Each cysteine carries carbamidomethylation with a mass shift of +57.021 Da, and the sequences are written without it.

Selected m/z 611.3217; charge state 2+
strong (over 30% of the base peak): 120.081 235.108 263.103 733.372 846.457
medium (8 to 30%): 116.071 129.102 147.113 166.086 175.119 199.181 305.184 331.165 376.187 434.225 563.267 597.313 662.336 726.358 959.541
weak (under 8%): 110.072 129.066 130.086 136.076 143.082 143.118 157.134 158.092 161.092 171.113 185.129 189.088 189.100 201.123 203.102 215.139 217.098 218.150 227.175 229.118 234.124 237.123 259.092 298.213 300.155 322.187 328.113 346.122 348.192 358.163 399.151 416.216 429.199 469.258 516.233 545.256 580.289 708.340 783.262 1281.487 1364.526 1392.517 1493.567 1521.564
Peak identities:
mz,ion
120.081,imm. F
129.102,y1-H2O
130.086,y1-NH3
143.118,int AV-CO
147.113,y1
157.134,int IA-CO
171.113,int AV
185.129,int IA
199.181,int LI-CO
201.123,y2-NH3
218.150,y2
227.175,int LI
229.118,int VE
235.108,a2
259.092,int EE
263.103,b2
298.213,int LIA
300.155,int AVE
305.184,y3
328.113,int EES-H2O
346.122,int EES
348.192,a3
358.163,int VEE
376.187,b3
416.216,y4-H2O
429.199,int AVEE
434.225,y4
545.256,y5-H2O
563.267,y5
662.336,y6
733.372,y7
846.457,y8
959.541,y9
Hits:
- N[Deamidated]FLIAVEESAK (confidence 99%)
Modified residues: deamidation on N1
Molecular formula: C55H88N12O19
Calculated monoisotopic mass: 1220.6289 Da
Error: -0.0 ppm
Share of listed intensity explained: 76%
Backbone bonds with an ion: 9 of 10
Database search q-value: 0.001

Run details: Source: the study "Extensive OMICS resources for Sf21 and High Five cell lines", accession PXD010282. Organisms in this study: Spodoptera frugiperda and Trichoplusia ni. Sample details: strain: Sf21; material: cells; extract: tryptic peptides, high pH reversed-phase prefractionated; method: MaxQuant Andromeda peak list, HCD FTMS. Protease used: trypsin. The peak lists were processed by MaxQuant, which moves fragments of known charge to their 1+ m/z.